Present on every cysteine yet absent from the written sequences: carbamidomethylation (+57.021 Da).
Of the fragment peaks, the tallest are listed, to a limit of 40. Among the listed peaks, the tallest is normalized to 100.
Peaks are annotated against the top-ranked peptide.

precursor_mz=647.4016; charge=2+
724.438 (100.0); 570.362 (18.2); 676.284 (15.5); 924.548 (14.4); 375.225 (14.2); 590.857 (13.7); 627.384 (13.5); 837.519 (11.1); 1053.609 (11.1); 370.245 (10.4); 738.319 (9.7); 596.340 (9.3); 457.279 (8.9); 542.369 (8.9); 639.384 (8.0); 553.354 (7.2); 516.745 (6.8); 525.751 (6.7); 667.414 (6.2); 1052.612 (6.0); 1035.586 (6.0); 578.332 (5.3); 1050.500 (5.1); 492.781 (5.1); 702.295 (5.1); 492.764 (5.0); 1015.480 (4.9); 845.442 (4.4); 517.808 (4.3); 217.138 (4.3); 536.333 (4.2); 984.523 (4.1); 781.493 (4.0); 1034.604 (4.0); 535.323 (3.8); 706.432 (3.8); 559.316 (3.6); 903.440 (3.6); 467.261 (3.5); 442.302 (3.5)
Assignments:
mz,ion
627.384,y6+
724.438,y7+ +P
837.519,y8+ +L
924.548,y9+ +S
1052.612,y10+ +Q
590.857,y11++ +K
370.245,b3+ +LKQ
457.279,b4+ +S
570.362,b5+ +L
667.414,b6+ +P
1034.604,y10-H2O+
1035.586,y10-NH3+
517.808,y10-H2O++
542.369,a5+
578.332,internal-PPGLNV
Leading candidate: LKQSLPPGLNVK
Posterior probability: 0.99
Molecular formula: C59H104N16O16 | Monoisotopic mass: 1292.7816 Da | Share of listed intensity explained: 60% | Bonds covered: 6 of 11 | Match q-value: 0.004 | Order not shown by the fragments: P7-K12

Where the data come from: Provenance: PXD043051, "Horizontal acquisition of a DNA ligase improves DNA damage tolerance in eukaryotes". Sample source (organism): Adineta vaga. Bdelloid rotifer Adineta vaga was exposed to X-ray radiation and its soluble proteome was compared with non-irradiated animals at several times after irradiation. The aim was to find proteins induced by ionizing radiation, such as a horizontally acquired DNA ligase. Conditions of this sample: material: whole animal soluble protein extract. Digestion was done with trypsin. Tandem mass spectra were obtained on timsTOF Pro.